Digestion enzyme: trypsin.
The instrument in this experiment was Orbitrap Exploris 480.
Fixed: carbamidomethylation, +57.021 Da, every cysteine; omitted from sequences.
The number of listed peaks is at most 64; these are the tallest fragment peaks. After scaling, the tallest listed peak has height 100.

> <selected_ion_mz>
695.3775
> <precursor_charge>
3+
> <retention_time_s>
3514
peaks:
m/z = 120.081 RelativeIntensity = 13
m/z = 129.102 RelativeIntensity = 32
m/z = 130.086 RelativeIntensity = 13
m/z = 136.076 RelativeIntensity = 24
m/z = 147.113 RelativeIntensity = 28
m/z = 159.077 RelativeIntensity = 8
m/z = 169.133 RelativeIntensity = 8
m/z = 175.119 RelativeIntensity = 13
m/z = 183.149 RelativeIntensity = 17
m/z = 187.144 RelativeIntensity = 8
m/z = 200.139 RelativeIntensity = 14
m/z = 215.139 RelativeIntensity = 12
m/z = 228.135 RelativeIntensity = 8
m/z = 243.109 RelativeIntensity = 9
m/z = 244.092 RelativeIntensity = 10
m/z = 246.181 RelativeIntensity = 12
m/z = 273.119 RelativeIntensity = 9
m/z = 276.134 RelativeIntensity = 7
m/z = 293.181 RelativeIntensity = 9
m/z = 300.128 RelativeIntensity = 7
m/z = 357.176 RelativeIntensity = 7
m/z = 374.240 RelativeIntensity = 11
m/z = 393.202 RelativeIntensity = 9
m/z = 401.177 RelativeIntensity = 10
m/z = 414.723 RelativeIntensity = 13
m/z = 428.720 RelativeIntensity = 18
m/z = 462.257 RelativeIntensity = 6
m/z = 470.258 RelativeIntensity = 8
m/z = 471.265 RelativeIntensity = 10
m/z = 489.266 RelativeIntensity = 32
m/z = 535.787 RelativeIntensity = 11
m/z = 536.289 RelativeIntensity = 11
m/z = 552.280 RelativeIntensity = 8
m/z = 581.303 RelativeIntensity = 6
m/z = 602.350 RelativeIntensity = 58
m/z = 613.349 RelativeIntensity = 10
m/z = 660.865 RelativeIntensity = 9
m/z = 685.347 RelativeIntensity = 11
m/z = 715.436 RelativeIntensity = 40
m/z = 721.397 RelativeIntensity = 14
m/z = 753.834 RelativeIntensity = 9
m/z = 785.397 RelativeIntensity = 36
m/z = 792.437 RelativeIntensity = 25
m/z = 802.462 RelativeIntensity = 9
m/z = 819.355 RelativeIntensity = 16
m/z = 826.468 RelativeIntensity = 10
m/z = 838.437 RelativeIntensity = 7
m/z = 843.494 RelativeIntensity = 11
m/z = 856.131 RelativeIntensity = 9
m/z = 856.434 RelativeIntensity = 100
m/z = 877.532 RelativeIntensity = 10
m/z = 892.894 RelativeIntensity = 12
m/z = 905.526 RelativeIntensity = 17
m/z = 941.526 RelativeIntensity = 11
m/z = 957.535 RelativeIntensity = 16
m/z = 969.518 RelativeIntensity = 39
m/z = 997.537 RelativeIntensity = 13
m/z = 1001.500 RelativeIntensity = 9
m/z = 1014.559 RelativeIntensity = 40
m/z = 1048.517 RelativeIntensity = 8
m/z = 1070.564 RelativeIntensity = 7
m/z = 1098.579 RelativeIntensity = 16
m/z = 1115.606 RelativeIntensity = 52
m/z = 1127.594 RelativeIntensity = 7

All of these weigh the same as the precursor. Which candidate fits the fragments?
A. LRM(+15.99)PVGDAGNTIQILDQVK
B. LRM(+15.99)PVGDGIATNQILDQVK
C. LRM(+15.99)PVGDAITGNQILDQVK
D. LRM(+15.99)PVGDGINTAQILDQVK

C: LRM(+15.99)PVGDAITGNQILDQVK.

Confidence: 99%
Peak annotations: 147.113: y1, 246.181: y2, 374.240: y3, 489.266: y4, 602.350: y5, 715.436: y6, 843.494: y7, 957.535: y8, 1014.559: y9, 1115.606: y10, 613.349: b5, 785.397: b7, 393.202: b7++, 856.434: b8, 428.720: b8++, 969.518: b9, 1070.564: b10, 535.787: b10++, 1127.594: b11, 685.347: b13++, 129.102: y1-H2O, 130.086: y1-NH3, 826.468: y7-NH3, 997.537: y9-NH3, 1098.579: y10-NH3, 721.397: b7-CH4SO, 792.437: b8-CH4SO, 905.526: b9-CH4SO, 941.526: a9, 159.077: int(TG), 187.144: int(IT-CO), 200.139: int(QV-CO), 215.139: int(IT), 228.135: int(QV), 243.109: int(NQ), 244.092: int(DQ), 273.119: int(TGN), 300.128: int(GNQ), 357.176: int(LDQ), 401.177: int(TGNQ), 470.258: int(QILD), 536.289: b10++ iso1